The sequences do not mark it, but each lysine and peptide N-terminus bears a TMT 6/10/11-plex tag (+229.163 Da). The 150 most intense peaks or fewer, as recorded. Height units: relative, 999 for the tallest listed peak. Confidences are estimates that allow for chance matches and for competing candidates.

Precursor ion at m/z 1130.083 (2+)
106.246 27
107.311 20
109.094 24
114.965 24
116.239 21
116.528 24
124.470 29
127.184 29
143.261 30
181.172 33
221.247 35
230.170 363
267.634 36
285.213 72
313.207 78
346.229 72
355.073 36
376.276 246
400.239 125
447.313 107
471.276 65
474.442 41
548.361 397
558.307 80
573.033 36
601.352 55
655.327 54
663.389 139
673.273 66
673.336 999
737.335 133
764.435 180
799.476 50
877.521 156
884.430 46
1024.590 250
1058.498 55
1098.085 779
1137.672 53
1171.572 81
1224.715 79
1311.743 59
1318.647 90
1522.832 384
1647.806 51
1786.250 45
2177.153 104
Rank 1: M[+15.9949]SASDPNSSIFLTDTAK
ID confidence: very high, 99%
Modifications: oxidation on M1 | Molecular formula: C91[13C]8H161N21[15N]2O34S | Bonds covered: 11 of 16 | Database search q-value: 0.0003 | Organism: Canis lupus | Neutral mass: 2258.151 Da | Residues whose order the peaks leave open: M1-D5, P6-N7
Matched peaks: tag ion 230.170, y1 376.276, b2-CH4SO 400.239, y2 447.313, b3-CH4SO 471.276, y3 548.361, b4-CH4SO 558.307, y4 663.389, b5-CH4SO 673.336, b5 737.335, y5 764.435, y6 877.521, b7-CH4SO 884.430, y7 1024.590, b9-CH4SO 1058.498, parent-CH4SO++ 1098.085, y8 1137.672, y9 1224.715, y10 1311.743, b11-CH4SO 1318.647, y12 1522.832, b14-CH4SO 1647.806

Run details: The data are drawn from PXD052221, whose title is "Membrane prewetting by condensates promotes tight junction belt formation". Species: Canis lupus familiaris. Experimental condition: strain: MDCK-II. enzyme=trypsin. Measurements were performed with Orbitrap Fusion Lumos as the instrument.